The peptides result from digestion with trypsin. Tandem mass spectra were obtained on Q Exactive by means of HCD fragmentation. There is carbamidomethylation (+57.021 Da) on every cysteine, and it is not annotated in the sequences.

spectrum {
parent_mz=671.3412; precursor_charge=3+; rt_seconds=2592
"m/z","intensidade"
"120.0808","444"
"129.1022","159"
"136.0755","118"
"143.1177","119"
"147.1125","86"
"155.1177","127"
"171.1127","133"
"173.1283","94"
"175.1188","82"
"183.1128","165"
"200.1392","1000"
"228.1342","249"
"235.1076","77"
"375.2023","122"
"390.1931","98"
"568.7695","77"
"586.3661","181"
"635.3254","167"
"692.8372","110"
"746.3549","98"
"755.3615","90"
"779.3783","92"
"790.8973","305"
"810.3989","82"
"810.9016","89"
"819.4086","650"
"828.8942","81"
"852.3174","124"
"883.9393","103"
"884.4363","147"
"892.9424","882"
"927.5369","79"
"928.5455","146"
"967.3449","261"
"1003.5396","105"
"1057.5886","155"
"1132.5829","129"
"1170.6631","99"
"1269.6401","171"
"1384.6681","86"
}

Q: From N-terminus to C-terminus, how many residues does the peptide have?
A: Peptide length = 17 residues.

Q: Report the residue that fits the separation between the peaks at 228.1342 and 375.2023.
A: For a gap of 147.0681, the match is phenylalanine (F), with residue mass 147.0684.

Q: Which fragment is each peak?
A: 120.0808 Imm-F | 129.1022 y1-18 | 147.1125 y1 | 200.1392 a2 | 228.1342 b2 | 375.2023 b3 | 635.3254 y10(2+) | 692.8372 y11(2+) | 790.8973 y13(2+) | 810.3989 y14-18(2+) | 810.9016 y14-17(2+) | 819.4086 y14(2+) | 883.9393 y15-18(2+) | 884.4363 y15-17(2+) | 892.9424 y15(2+) | 1003.5396 y8 | 1132.5829 y9 | 1269.6401 y10 | 1384.6681 y11

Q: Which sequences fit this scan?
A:
1. NLFGPVDHEELTRDLEK [0.99]

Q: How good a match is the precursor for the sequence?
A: A theoretical m/z of 671.3410 puts the error at +0.3 ppm.